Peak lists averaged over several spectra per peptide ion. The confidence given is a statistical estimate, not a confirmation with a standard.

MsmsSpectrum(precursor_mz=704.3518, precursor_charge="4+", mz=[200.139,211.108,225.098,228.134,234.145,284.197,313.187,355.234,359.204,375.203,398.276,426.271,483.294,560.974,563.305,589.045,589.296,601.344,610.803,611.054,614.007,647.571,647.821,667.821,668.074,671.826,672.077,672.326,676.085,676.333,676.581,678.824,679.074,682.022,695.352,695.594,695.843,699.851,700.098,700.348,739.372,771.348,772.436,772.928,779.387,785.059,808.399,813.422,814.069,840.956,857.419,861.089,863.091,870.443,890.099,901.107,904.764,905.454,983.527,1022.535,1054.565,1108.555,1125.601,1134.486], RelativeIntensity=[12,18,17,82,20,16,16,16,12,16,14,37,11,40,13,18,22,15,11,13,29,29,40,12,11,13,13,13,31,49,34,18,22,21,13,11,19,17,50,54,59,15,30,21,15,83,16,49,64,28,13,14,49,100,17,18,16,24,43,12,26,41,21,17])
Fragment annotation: y20+++ 785.06, b2+ 228.13, y21+++ 814.07, y19+++ 739.37, precursor-NH3++++ M+1 700.35, precursor-NH3++++ 700.10, y22+++ 863.09, y23++++ M+1 676.33, y19++ 1108.56, y14+++ 560.97, y22++++ M+1 647.82, y23++++ M+2 676.58, y23++++ 676.09, y22++++ 647.57, y14++ 840.96, y17+++ 682.02, y2+ 234.15, y23+++ 901.11, b2-NH3+ 211.11, b23+++ 890.10, precursor-H2O++++ 699.85, internal SH 225.10, b10+ 1134.49, b3+ 375.20, b7+ 771.35, b22+++ 861.09, y21++++ M+1 611.05, y17++ 1022.54, a2+ 200.14, y21++++ 610.80
Proposed peptides:
#1 LNFSHGDYAEHGQRIQNLRNVMSK | 0.90
Elemental formula: C120H188N40O37S; Bond coverage: 9 of 23; Taxon: Escherichia coli; Residues the ladder does not order: G6-D7, Y8-E10, H11-M22

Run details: Biological source: Escherichia coli. MS2 fragmentation method: HCD.